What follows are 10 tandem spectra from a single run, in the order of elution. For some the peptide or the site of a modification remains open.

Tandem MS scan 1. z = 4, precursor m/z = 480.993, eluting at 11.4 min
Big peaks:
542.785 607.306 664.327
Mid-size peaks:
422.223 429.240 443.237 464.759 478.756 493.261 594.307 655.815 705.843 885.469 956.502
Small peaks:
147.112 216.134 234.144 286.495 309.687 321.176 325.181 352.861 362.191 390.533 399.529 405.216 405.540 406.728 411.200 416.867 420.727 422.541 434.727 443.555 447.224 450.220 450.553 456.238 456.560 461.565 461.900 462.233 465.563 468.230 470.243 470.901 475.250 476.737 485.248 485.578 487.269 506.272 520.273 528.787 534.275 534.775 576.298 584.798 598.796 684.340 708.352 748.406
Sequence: RTFTK[+57.0215]GHAQENTATSSK (0.65); alternatively RTFTKGH[+57.0215]AQENTATSSK (0.10)
The site of the modification is ambiguous.
Measured neutral mass: 1919.943 Da
Explained peaks for the first candidate: 147.112 y1, 216.134 y2-H2O, 234.144 y2, 321.176 y3, 362.191 b9+++, 422.223 y4, 434.727 b7-NH3++, 443.237 b7++, 470.243 b8-NH3++, 475.250 y5-H2O, 476.737 precursor-NH3++++, 478.756 b8++, 493.261 y5, 506.272 b4, 542.785 b9++, 576.298 y6-H2O, 594.307 y6, 598.796 b10-NH3++, 607.306 b10++, 655.815 b11-NH3++, 664.327 b11++, 705.843 b12-H2O++, 708.352 y7, 748.406 b6, 885.469 b7, 956.502 b8

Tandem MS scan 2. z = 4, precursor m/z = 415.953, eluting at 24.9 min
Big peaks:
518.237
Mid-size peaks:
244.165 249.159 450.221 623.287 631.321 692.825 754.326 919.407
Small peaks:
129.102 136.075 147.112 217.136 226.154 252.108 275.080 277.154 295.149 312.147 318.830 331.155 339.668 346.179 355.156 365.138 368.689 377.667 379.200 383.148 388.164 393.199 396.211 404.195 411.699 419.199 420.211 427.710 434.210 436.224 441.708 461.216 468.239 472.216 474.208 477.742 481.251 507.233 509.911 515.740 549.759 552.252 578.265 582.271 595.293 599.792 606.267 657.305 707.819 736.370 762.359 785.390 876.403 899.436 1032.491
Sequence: YIADK[+57.0215]HNMLGGC[+57.0215]PK (0.65); alternatively YIADKH[+57.0215]NMLGGC[+57.0215]PK (0.05)
The site of the modification is ambiguous.
Measured neutral mass: 1659.783 Da
Explained peaks for the first candidate: 129.102 y1-H2O, 136.075 immonium Y, 147.112 y1, 226.154 y2-H2O, 244.165 y2, 249.159 a2, 252.108 int(HN), 275.080 int(GGC[+57.0215]), 277.154 b2, 383.148 int(HNM), 388.164 int(LGGC[+57.0215]), 393.199 b6++, 404.195 y3, 411.699 precursor-NH3++++, 441.708 b7-NH3++, 450.221 b7++, 461.216 y4, 507.233 y9++, 515.740 b8++, 518.237 y5, 552.252 int(DK[+57.0215]HN), 599.792 y10++, 631.321 y6, 657.305 y11++, 692.825 y12++, 762.359 y7, 785.390 b6, 876.403 y8, 899.436 b7

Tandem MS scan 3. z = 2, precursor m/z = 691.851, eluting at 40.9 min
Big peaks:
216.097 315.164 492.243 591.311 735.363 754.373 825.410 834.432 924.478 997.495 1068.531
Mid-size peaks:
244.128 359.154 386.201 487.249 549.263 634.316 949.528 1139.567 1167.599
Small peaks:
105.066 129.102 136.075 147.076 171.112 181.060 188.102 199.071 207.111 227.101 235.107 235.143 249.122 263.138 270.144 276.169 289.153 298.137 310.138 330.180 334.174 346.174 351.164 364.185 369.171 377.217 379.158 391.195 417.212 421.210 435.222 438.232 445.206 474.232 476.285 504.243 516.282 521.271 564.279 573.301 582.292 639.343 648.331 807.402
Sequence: SQVAYVTFKDPQ (0.99)
Modified residues: none | Explained intensity: 67% | Bonds covered: 10 of 11 | Measured neutral mass: 1381.687 Da | Termini: one end was not made by the enzyme
Explained peaks: 136.075 immonium Y, 147.076 y1, 171.112 int(VA), 188.102 a2, 199.071 b2-NH3, 207.111 int(AY-CO), 216.097 b2, 227.101 y2-NH3, 235.107 int(AY), 235.143 int(YV-CO), 244.128 y2, 249.122 int(TF), 263.138 int(YV), 276.169 int(FK), 298.137 b3-NH3, 315.164 b3, 334.174 int(VAY), 346.174 int(YVT-H2O), 359.154 y3, 364.185 int(YVT), 369.171 b4-NH3, 377.217 int(TFK), 386.201 b4, 391.195 int(FKD), 435.222 int(AYVT), 476.285 int(VTFK), 487.249 y4, 492.243 int(TFKD), 521.271 a5, 549.263 b5, 634.316 y5, 648.331 b6, 735.363 y6, 834.432 y7, 997.495 y8, 1068.531 y9, 1139.567 b10, 1167.599 y10

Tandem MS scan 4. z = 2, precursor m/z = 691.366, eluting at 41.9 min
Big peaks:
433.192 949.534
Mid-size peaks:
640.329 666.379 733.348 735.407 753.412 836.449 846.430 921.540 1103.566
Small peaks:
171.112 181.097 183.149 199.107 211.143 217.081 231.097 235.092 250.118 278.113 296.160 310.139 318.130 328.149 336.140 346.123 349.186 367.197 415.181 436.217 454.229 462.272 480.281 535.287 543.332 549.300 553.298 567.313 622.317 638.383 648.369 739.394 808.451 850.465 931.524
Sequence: LPPTASVSPVPTES (0.99)
Modified residues: none | Explained intensity: 71% | Bonds covered: 9 of 13 | Species: Solanum tuberosum | Measured neutral mass: 1380.717 Da | Termini: one end was not made by the enzyme
Explained peaks: 171.112 int(PT-CO), 181.097 int(PT-H2O), 183.149 a2, 199.107 int(PT), 211.143 b2, 217.081 y2-H2O, 231.097 int(TE), 235.092 y2, 296.160 int(PPT), 310.139 int(PTE-H2O), 318.130 y3-H2O, 328.149 int(PTE), 336.140 y3, 367.197 int(PPTA), 415.181 y4-H2O, 433.192 y4, 454.229 int(PPTAS), 462.272 b5-H2O, 480.281 b5, 549.300 b6-H2O, 553.298 int(PPTASV), 567.313 b6, 638.383 a7, 648.369 b7-H2O, 666.379 b7, 735.407 b8-H2O, 753.412 b8, 850.465 b9, 921.540 a10, 931.524 b10-H2O, 949.534 b10

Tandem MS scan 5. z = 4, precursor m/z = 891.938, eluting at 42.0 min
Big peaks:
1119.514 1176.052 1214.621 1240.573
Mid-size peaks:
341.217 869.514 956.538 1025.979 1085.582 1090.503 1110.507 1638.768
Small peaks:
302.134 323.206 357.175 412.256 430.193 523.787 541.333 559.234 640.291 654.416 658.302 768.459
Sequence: SDVQEVAATSAK[+57.0215]QEHPESQTGIEESTNLSLPPK (0.20); alternatively SDVQEVAATSAKQEH[+57.0215]PESQTGIEESTNLSLPPK (0.10)
The site of the modification is ambiguous.
Measured neutral mass: 3563.723 Da
Explained peaks for the first candidate: 302.134 b3, 323.206 y3-H2O, 341.217 y3, 357.175 int(VQE), 430.193 b4, 541.333 y5, 559.234 b5, 640.291 b6-H2O, 654.416 y6, 658.302 b6, 768.459 y7, 869.514 y8, 956.538 y9, 1085.582 y10, 1110.507 b21-H2O++, 1119.514 b21++, 1176.052 b22++, 1214.621 y11, 1240.573 b23++, 1638.768 b15

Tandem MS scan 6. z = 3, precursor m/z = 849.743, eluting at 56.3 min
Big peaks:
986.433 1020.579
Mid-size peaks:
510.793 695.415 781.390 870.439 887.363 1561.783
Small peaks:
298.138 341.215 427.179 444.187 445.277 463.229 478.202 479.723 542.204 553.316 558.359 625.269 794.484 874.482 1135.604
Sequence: PQDHFFDVPAEEDPEVHLGQLK (0.90)
Modified residues: none | Explained intensity: 92% | Bonds covered: 10 of 21 | Measured neutral mass: 2546.207 Da
Explained peaks: 298.138 int(PAE), 427.179 int(PAEE), 444.187 b7++, 445.277 y4, 463.229 int(PEVH), 478.202 b4, 510.793 y9++, 542.204 int(PAEED), 558.359 y5, 625.269 b5, 695.415 y6, 781.390 y14++, 794.484 y7, 887.363 b7, 986.433 b8, 1020.579 y9, 1135.604 y10, 1561.783 y14

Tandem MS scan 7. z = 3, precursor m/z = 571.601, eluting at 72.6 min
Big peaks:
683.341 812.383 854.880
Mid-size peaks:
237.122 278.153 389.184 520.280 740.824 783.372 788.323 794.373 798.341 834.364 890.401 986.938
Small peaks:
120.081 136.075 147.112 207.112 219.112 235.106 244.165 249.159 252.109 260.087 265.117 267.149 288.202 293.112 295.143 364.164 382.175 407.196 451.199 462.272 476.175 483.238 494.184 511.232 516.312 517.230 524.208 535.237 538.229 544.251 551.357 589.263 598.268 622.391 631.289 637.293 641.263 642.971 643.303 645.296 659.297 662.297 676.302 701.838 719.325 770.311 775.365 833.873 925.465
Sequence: FFSFSGDIEYLEMK (0.99)
Modified residues: none | Explained intensity: 51% | Bonds covered: 9 of 13 | Measured neutral mass: 1711.781 Da | Termini: one end was not made by the enzyme
Explained peaks: 120.081 immonium F, 136.075 immonium Y, 147.112 y1, 207.112 int(FS-CO), 235.106 int(FS), 260.087 int(SGD), 265.117 int(EY-CO), 267.149 a2, 278.153 y2, 293.112 int(EY), 295.143 b2, 364.164 b3-H2O, 382.175 b3, 389.184 y3-H2O, 407.196 y3, 511.232 b4-H2O, 520.280 y4, 535.237 int(EYLE), 598.268 b5-H2O, 683.341 y5, 770.311 b7-H2O, 788.323 b7, 794.373 y6-H2O, 812.383 y6, 925.465 y7

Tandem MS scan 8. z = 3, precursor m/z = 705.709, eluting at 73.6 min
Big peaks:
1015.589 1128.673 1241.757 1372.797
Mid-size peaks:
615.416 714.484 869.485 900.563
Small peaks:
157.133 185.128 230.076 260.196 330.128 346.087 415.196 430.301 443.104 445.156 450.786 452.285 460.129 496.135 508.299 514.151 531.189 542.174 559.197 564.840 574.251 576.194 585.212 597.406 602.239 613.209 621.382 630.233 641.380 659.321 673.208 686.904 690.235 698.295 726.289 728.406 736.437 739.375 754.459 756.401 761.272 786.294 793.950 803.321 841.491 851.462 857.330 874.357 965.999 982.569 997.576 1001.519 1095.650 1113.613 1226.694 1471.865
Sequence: LANDDDVMLLDWVK[+57.0215]GLLK (0.75)
Measured neutral mass: 2114.105 Da
Explained peaks: 157.133 a2, 185.128 b2, 230.076 int(ND), 260.196 y2, 330.128 int(DDV), 346.087 int(DDD), 415.196 int(LDW), 430.301 y4, 445.156 int(DDDV), 450.786 y7++, 460.129 int(NDDD), 508.299 y8++, 564.840 y9++, 615.416 y5, 621.382 y10++, 686.904 y11++, 714.484 y6, 726.289 b7-NH3, 736.437 y12++, 793.950 y13++, 851.462 y14++, 857.330 b8-NH3, 874.357 b8, 900.563 y7, 965.999 y16++, 997.576 y8-H2O, 1001.519 y17++, 1015.589 y8, 1128.673 y9, 1241.757 y10, 1372.797 y11, 1471.865 y12

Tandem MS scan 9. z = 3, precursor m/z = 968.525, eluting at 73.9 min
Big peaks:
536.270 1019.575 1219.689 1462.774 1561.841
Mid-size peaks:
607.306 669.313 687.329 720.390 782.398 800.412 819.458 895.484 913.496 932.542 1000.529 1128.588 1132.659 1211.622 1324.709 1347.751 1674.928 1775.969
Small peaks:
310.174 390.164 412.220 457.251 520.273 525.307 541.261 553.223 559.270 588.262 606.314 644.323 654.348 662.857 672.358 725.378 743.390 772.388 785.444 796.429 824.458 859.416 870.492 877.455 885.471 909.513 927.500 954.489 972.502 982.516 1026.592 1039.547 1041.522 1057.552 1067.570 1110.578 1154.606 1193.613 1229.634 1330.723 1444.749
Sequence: QSAETAVLLSGATIVDQSISIVLAPEYK (0.99)
Modified residues: none | Explained intensity: 83% | Bonds covered: 20 of 27 | Measured neutral mass: 2902.553 Da | Termini: one end was not made by the enzyme
Explained peaks: 310.174 y2, 390.164 int(PEY), 536.270 y4, 588.262 b6, 607.306 y5, 669.313 b7-H2O, 687.329 b7, 720.390 y6, 782.398 b8-H2O, 800.412 b8, 819.458 y7, 895.484 b9-H2O, 913.496 b9, 932.542 y8, 982.516 b10-H2O, 1000.529 b10, 1019.575 y9, 1039.547 b11-H2O, 1057.552 b11, 1110.578 b12-H2O, 1128.588 b12, 1132.659 y10, 1211.622 b13-H2O, 1219.689 y11, 1229.634 b13, 1324.709 b14-H2O, 1330.723 y12-NH3, 1347.751 y12, 1462.774 y13, 1561.841 y14, 1674.928 y15, 1775.969 y16

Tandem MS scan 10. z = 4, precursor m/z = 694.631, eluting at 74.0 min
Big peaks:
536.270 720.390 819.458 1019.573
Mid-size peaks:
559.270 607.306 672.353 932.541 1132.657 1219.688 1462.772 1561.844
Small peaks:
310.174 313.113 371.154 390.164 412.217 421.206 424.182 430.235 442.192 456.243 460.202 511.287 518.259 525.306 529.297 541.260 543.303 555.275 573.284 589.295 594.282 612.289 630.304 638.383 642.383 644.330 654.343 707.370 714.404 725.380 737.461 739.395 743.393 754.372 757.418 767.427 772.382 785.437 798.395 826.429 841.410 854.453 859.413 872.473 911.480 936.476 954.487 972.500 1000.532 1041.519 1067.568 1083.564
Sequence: SAETAVLLSGATIVDQSISIVLAPEYK (0.99)
Modified residues: none | Explained intensity: 82% | Bonds covered: 17 of 26 | Measured neutral mass: 2774.495 Da | Termini: one end was not made by the enzyme
Explained peaks: 310.174 y2, 371.154 b4-H2O, 390.164 int(PEY), 421.206 y3-H2O, 442.192 b5-H2O, 456.243 int(IVDQ), 460.202 b5, 518.259 y4-H2O, 536.270 y4, 541.260 b6-H2O, 559.270 b6, 589.295 y5-H2O, 607.306 y5, 654.343 b7-H2O, 672.353 b7, 720.390 y6, 767.427 b8-H2O, 785.437 b8, 819.458 y7, 854.453 b9-H2O, 872.473 b9, 911.480 b10-H2O, 932.541 y8, 1000.532 b11, 1019.573 y9, 1083.564 b12-H2O, 1132.657 y10, 1219.688 y11, 1462.772 y13, 1561.844 y14

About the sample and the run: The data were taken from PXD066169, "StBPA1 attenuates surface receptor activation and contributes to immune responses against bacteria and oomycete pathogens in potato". Sample organism: Solanum tuberosum. Cleavage enzyme: trypsin. Measured on Q Exactive.